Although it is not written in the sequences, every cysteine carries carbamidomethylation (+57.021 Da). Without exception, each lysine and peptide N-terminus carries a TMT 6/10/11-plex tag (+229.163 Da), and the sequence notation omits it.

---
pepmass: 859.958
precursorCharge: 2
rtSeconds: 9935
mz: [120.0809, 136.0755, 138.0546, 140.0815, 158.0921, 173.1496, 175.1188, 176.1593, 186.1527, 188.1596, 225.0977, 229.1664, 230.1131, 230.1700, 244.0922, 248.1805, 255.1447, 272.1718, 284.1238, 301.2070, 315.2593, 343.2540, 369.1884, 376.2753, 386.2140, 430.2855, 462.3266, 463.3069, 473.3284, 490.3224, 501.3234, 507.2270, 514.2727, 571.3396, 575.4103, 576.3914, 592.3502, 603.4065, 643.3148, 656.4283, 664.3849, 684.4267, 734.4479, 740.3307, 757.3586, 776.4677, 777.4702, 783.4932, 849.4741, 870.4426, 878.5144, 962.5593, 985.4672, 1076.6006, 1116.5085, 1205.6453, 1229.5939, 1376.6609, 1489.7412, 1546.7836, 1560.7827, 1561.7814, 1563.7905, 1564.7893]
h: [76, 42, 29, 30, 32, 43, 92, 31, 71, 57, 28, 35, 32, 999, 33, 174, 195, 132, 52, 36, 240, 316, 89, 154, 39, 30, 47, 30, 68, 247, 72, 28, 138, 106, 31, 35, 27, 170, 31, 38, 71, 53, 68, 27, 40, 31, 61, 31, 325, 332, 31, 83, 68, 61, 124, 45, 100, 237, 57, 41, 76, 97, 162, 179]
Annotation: 175.1188: y1 +R, 272.1718: y2 +P, 386.2140: y3 +N, 514.2727: y4 +Q, 643.3148: y5 +E, 757.3586: y6 +N, 870.4426: y7 +L, 985.4672: y8 +D, 1116.5085: y9 +M, 1229.5939: y10 +L, 1376.6609: y11 +F, 343.2540: b1 +I, 490.3224: b2 +F, 603.4065: b3 +L, 734.4479: b4 +M, 849.4741: b5 +D, 962.5593: b6 +L, 1076.6006: b7 +N, 1205.6453: b8 +E, 158.0921: y1-NH3, 255.1447: y2-NH3, 369.1884: y3-NH3, 740.3307: y6-NH3, 315.2593: a1, 462.3266: a2, 575.4103: a3, 244.0922: NE internal, 507.2270: FLMD internal, 120.0809: Imm-F, 230.1700: tag ion
Best match: IFLMDLNEQNPR, near certain
Modifications: only the fixed ones | Elemental formula: C73[13C]4H124N19[15N]O22S | Calculated monoisotopic mass: 1717.9024 Da | Explained intensity: 68% | From protein: Serum paraoxonase/lactonase 3 (PON3, Q15166) | Location: 85-96 | Observed mass: 1717.901 Da

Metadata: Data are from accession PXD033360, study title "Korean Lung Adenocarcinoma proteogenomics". The specimen is from Homo sapiens. Proteogenomic study of lung adenocarcinoma in never-smokers lacking EGFR and ALK alterations, integrating genome, transcriptome and TMT-based proteome and phosphoproteome of tumors and adjacent normal tissue. Tumors were classified into proliferation, immune, angiogenesis and metabolism subgroups with distinct outcomes. Each run is one high-pH fraction of a TMT 10-plex set mixing several patients' samples. Recorded for this sample: material: lung tissue; clinical group: never-smoker lung adenocarcinoma without EGFR or ALK alteration; extract: tryptic peptides, high-pH reversed-phase fraction, global proteome; fraction: 20. The protein sample was treated with trypsin for digestion. Acquired on Q Exactive with HCD.